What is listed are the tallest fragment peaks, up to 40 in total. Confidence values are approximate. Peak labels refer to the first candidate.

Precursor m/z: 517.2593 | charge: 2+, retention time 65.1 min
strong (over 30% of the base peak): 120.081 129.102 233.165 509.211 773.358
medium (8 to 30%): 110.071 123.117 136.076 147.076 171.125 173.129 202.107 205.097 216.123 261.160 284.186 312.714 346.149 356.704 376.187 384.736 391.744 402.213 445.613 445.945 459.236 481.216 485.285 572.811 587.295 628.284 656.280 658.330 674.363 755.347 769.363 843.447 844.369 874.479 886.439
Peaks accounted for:
110.071,imm. H
120.081,imm. F
233.165,a2
261.160,b2
376.187,b3
402.213,y3
459.236,y4
587.295,y5
658.330,y6
755.347,y7-H2O
769.363,b7
773.358,y7
886.439,y8
Interpretation: FLDAQGHFV, probability 0.99
Elemental formula: C49H68N12O13
Calculated monoisotopic mass: 1032.5029 Da
Precursor error: +1.1 ppm
Matched intensity: 50%
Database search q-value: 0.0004
Precursor neutral mass: 1032.504 Da
Order taken from the database: F8-V9

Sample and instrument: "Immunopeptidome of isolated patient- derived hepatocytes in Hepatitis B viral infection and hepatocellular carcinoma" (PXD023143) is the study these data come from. Species of origin: Homo sapiens. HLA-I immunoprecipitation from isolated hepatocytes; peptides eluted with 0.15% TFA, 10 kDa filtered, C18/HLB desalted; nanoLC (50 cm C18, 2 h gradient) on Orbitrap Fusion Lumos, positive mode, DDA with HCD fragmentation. The sample: extract: HLA-I bound peptides (immunoprecipitation). The peptides were not produced by a protease digestion step. Data were collected with HCD fragmentation on Orbitrap Fusion Lumos.